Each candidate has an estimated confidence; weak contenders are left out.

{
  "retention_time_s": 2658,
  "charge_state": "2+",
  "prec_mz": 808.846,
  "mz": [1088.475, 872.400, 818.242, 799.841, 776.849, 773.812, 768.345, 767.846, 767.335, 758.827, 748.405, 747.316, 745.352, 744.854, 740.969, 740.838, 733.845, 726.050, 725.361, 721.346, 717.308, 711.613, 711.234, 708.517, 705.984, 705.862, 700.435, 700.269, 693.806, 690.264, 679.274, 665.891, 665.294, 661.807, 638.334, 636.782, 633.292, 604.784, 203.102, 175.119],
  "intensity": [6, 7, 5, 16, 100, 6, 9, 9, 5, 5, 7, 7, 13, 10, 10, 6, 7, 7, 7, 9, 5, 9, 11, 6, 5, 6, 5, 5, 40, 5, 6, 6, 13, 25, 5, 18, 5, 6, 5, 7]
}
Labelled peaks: {"175.119": "y1 +R", "638.334": "y5", "725.361": "y6 +S", "872.400": "y7 +M[Oxidation]", "1088.475": "y9 +SE", "636.782": "y11^2+ +PS", "665.294": "y12^2+ +G", "693.806": "y13^2+ +G", "604.784": "y11-64^2+", "633.292": "y12-64^2+", "661.807": "y13-64^2+", "203.102": "a2", "776.849": "parent-64^2+", "799.841": "parent-18^2+"}
Plausible peptides:
1. TEGGPSSEM[Oxidation]STSM[Oxidation]KR (secure)
Backbone bonds with an ion: 8 of 14; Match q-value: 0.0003; Protein match: m7GpppN-mRNA hydrolase (DCP2, P53550); Residues: 842-856; Precursor neutral mass: 1615.677 Da; Residues whose order the peaks leave open: T1-E2, P5-S6, S7-E8, T11-K14

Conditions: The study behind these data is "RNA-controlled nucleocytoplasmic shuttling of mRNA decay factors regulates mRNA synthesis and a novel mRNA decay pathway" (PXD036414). Source species: Saccharomyces cerevisiae. The digestion used trypsin. These are HCD spectra acquired on Q Exactive.